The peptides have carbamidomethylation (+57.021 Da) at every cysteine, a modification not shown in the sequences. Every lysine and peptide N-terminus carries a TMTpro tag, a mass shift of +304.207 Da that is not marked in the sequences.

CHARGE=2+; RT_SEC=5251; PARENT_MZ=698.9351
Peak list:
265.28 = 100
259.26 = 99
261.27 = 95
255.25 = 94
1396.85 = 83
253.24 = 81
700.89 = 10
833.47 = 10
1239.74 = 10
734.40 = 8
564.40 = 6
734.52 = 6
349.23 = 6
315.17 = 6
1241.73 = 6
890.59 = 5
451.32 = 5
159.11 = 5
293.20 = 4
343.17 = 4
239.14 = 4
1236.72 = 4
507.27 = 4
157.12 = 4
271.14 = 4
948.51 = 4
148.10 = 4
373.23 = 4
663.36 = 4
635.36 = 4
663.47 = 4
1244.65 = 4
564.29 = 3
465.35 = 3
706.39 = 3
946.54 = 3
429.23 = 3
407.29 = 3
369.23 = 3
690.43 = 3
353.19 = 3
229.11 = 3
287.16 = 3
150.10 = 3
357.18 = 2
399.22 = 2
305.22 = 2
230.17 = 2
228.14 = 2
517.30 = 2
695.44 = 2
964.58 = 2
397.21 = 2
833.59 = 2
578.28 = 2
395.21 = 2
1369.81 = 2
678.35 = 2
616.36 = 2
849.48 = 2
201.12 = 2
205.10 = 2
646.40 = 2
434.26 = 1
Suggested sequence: SDGVAVLK
P(correct): 80%
Labelled peaks:
  451.32 y_1
  564.40 y_2
  663.47 y_3
  734.52 y_4
  833.59 y_5
  890.59 y_6
  507.27 b_2
  564.29 b_3
  663.36 b_4
  734.40 b_5
  833.47 b_6
  946.54 b_7
  635.36 a_4
  690.43 p-NH3 2+
  1396.85 p
  305.22 tag ion

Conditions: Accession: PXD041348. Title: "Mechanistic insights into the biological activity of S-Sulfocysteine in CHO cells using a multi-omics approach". Species of origin: Cricetulus griseus. Recorded for this sample: run type: fraction series; strain: CHO-K1 GS; material: cells; extract: tryptic peptides, high pH reversed-phase fraction; fraction: fraction 3. The protein sample was treated with trypsin for digestion. Source instrument: timsTOF Pro.